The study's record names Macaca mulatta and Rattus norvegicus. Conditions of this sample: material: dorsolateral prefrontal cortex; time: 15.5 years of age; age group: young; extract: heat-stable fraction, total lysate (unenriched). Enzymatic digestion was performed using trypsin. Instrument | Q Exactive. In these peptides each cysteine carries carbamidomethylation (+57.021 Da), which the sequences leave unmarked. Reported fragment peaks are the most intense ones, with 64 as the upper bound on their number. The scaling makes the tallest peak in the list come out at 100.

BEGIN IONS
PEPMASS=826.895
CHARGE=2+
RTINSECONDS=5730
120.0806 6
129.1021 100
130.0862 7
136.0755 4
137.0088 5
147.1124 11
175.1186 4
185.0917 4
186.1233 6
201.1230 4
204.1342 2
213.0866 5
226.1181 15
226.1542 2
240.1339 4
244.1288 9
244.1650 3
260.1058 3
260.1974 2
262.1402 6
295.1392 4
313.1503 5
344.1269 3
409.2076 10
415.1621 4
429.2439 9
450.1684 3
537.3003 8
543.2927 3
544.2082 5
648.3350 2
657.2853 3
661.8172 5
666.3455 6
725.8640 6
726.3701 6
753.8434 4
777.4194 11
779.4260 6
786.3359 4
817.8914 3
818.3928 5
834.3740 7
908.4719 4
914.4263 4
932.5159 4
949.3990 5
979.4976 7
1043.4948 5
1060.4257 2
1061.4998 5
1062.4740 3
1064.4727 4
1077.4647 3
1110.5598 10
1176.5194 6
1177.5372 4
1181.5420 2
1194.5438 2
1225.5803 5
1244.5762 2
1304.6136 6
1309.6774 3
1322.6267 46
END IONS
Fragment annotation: 147.1124 (y1), 262.1402 (y2), 409.2076 (y3), 537.3003 (y4), 666.3455 (y5), 779.4260 (y6), 908.4719 (y7), 979.4976 (y8), 1110.5598 (y9), 1225.5803 (y10), 1322.6267 (y11), 661.8172 (y11^2), 725.8640 (y12^2), 1244.5762 (b11), 753.8434 (b13^2), 129.1021 (y1-H2O), 130.0862 (y1-NH3), 244.1288 (y2-H2O), 648.3350 (y5-H2O), 1304.6136 (y11-H2O), 313.1503 (b3-H2O), 817.8914 (precursor-H2O^2), 818.3928 (precursor-NH3^2), 344.1269 (int PDM), 415.1621 (int PDMA), 544.2082 (int PDMAE), 657.2853 (int PDMAEI), 120.0806 (immonium F), 726.3701 (y12^2 iso1)
Best candidate: SDKPDMAEIEKFDK
Confidence: 0.99
Modifications: none; Chemical formula: C71H113N17O26S; Calculated monoisotopic mass: 1651.7763 Da; Intensity explained: 66%; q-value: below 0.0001; Neutral mass: 1651.775 Da; Order not shown by the fragments: S1-D2